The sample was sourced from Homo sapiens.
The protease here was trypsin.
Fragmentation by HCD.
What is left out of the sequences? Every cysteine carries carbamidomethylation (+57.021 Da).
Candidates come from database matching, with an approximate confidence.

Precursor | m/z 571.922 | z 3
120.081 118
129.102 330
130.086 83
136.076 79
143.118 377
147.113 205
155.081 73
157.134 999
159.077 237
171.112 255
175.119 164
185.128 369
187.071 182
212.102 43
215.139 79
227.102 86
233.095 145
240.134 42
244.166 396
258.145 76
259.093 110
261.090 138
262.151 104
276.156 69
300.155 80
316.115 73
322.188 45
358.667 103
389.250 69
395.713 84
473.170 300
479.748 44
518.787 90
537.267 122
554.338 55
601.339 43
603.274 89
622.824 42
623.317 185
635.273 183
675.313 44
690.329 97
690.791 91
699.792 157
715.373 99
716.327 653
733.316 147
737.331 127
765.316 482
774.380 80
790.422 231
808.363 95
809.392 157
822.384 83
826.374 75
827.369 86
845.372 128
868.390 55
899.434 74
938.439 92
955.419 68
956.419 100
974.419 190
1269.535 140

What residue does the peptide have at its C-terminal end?
That is lysine (K).

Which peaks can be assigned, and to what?
- y1-H2O, 129.102
- y1-NH3, 130.086
- y1, 147.113
- a2, 157.134
- b2, 185.128
- y3, 389.250
- y10-CH4SO++, 603.274
- y5, 623.317
- y10++, 635.273
- y11-H2O++, 690.791
- y11++, 699.792
- y12-CH4SO++, 733.316
- y12++, 765.316
- y6, 809.392
- y7, 938.439
- y10, 1269.535

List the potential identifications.
#1 AIMESDEEWSM(+15.99)NKK 99%

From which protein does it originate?
CWF19-like protein 2 (CWF19L2, Q2TBE0), residues 788 to 801.